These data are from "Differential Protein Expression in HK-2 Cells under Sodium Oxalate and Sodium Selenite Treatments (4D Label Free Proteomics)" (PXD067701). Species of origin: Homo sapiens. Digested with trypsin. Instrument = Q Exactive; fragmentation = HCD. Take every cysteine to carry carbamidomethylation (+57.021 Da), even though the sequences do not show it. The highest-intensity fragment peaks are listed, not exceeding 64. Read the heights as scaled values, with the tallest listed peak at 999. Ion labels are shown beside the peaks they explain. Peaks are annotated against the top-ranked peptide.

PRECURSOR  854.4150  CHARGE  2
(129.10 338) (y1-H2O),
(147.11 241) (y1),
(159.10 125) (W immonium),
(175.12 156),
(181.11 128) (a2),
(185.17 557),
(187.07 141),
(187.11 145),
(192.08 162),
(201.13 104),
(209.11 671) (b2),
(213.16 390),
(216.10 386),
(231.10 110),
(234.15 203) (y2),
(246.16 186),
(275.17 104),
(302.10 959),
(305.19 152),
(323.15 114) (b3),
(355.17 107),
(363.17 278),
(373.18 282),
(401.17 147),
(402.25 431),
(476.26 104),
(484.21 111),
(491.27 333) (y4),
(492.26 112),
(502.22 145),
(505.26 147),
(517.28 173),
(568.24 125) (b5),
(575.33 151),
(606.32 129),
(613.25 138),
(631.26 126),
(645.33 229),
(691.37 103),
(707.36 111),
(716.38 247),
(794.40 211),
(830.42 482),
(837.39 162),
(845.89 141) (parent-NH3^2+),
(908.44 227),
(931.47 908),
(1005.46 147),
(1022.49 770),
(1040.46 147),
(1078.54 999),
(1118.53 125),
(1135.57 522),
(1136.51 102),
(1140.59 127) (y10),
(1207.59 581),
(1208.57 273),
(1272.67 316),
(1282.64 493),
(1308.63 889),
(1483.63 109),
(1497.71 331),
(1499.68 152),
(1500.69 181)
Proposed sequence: AHNNMTNYATVWASK [0.85]; or another sequence or form [0.15]
Monoisotopic mass: 1706.7835 Da | Intensity explained: 15% | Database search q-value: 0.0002 | Source protein: ATP-dependent RNA helicase A (DHX9, Q08211) | Residues: 741-755 | Species: Homo sapiens | Neutral mass: 1706.815 Da | Peptide ends: one end was not made by the enzyme | Order taken from the database: A1-H2, N4-M5, T6-V11, W12-A13